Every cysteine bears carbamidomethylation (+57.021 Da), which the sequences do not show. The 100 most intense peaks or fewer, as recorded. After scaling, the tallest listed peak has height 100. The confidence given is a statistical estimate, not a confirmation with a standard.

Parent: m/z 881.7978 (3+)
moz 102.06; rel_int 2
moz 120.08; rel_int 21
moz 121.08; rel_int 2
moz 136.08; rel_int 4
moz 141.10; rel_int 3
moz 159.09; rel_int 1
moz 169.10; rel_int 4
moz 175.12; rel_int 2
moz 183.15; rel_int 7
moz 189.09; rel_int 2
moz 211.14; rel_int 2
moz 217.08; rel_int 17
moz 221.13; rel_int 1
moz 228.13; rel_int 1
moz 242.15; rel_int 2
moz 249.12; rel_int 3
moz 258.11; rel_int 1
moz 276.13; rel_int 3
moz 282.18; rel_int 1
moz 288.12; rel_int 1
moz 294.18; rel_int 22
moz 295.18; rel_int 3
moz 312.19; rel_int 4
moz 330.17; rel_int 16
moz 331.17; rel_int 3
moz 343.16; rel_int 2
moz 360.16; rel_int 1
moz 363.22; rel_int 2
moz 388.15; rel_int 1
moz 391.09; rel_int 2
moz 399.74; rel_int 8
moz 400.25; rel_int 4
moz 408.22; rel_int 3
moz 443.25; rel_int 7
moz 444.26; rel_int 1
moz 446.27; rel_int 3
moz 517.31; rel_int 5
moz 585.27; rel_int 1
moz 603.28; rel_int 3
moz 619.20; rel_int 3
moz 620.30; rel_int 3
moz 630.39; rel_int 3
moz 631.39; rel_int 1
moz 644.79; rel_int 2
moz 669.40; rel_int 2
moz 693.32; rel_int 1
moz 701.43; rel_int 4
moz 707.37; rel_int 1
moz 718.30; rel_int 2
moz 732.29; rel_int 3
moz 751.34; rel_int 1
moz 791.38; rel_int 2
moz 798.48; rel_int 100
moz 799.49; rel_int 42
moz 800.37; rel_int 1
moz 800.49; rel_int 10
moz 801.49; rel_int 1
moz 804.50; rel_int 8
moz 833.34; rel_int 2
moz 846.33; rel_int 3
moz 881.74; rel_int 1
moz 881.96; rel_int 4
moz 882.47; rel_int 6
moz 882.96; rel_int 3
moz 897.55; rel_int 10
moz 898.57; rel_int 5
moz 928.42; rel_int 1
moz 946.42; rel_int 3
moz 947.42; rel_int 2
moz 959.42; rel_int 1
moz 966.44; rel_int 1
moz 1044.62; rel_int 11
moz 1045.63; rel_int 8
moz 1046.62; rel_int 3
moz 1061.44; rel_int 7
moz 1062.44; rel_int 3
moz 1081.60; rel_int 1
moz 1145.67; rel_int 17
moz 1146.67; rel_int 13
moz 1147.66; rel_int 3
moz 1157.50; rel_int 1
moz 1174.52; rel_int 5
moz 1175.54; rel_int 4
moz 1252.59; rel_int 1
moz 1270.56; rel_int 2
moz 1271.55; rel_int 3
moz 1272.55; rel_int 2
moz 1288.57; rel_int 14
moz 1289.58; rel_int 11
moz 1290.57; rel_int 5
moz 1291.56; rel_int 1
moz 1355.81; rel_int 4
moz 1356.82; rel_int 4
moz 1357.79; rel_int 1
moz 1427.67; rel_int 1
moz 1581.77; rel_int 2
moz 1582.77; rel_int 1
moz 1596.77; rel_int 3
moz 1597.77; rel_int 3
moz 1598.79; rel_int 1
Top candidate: SEILCDDLDLNPLTFVPAIASAIR
Confidence: 99%
Formula: C117H191N29O38S
Calculated monoisotopic mass: 2642.3626 Da
Error: +3.4 ppm
Share of listed intensity explained: 82%
From protein: SWI/SNF-related matrix-associated actin-dependent regulator of chromatin subfamily B member 1 (SMARCB1, Q12824)
Residues: 219-242
Species: Homo sapiens
Neutral mass: 2642.372 Da
Assignments: 102.06 = imm(E), 120.08 = imm(F), 121.08 = imm(F) isotope, 141.10 = int(PA-CO), 169.10 = int(PA), 175.12 = y1, 183.15 = int(PL-CO), 189.09 = a2, 211.14 = int(PL), 217.08 = b2, 221.13 = int(TF-CO), 228.13 = int(LN), 249.12 = int(TF), 282.18 = int(PAI), 294.18 = int(PLT-H2O), 295.18 = int(PLT-H2O) isotope, 312.19 = int(PLT), 330.17 = b3, 331.17 = b3 isotope, 343.16 = int(DLN), 391.09 = int(CDD), 399.74 = y8(2+), 400.25 = y8(2+) isotope, 443.25 = b4, 444.26 = b4 isotope, 446.27 = y4, 517.31 = y5, 585.27 = b5-H2O, 603.28 = b5, 630.39 = y6, 631.39 = y6 isotope, 669.40 = y13-H2O(2+), 701.43 = y7, 718.30 = b6, 798.48 = y8, 799.49 = y8 isotope, 800.49 = y8 2nd isotope, 801.49 = y8 3rd isotope, 833.34 = b7, 897.55 = y9, 928.42 = b8-H2O, 946.42 = b8, 947.42 = b8 isotope, 1044.62 = y10, 1045.63 = y10 isotope, 1061.44 = b9, 1062.44 = b9 isotope, 1145.67 = y11, 1146.67 = y11 isotope, 1174.52 = b10, 1270.56 = b11-H2O, 1271.55 = b11-NH3, 1272.55 = b11-NH3 isotope, 1288.57 = b11, 1289.58 = b11 isotope, 1290.57 = b11 2nd isotope, 1355.81 = y13, 1356.82 = y13 isotope

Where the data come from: This one is from Homo sapiens. Sample details: extract: whole proteome; method: triplex SILAC (light/medium/heavy), basic reversed-phase fractionation, Q Exactive; silac mix: light lenalidomide 1 uM, medium lenalidomide 10 uM, heavy DMSO; fraction: 04. Peptide fragmentation: HCD.